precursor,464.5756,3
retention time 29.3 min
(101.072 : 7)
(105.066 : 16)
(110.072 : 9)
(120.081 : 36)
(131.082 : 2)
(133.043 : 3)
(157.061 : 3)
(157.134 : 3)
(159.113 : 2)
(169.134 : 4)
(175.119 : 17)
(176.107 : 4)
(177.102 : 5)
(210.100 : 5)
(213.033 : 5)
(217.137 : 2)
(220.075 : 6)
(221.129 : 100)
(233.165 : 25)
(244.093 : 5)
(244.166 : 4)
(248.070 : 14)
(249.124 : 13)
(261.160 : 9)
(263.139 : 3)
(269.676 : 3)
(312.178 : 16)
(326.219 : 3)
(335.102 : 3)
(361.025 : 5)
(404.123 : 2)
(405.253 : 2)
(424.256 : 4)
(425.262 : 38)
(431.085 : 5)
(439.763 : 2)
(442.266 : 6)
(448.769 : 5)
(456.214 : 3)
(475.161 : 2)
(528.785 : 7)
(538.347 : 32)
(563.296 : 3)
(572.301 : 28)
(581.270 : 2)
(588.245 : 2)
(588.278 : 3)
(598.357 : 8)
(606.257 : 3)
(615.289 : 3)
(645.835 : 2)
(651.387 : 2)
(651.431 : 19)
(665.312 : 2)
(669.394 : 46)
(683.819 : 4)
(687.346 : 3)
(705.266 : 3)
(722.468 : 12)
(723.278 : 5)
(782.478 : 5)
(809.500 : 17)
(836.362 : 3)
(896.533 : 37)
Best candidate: TFSC[Carbamidomethyl]SSALILHR
Estimated confidence: 0.99
Cleavages seen: 11 of 11 | Taxon: Homo sapiens | Order not fixed by the main ion series: none
Identified fragments: [(175.119, "y1"), (312.178, "y2"), (425.262, "y3"), (538.347, "y4"), (269.676, "y4++"), (651.431, "y5"), (326.219, "y5++"), (722.468, "y6"), (809.500, "y7"), (405.253, "y7++"), (896.533, "y8"), (448.769, "y8++"), (528.785, "y9++"), (572.301, "y10++"), (645.835, "y11++"), (249.124, "b2"), (439.763, "y8-H2O++"), (563.296, "y10-H2O++"), (723.278, "b7-H2O"), (836.362, "b8-H2O"), (221.129, "a2"), (220.075, "int(SC[Carbamidomethyl]-CO)"), (248.070, "int(SC[Carbamidomethyl])"), (335.102, "int(SC[Carbamidomethyl]S)"), (110.072, "Imm-H"), (120.081, "Imm-F"), (133.043, "Imm-C(cam)")]

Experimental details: Sample: Homo sapiens. Recorded for this sample: strain: U2OS; material: cells; method: Q Exactive HF; fraction: F6. Enzyme: trypsin. How were the ions fragmented? By HCD.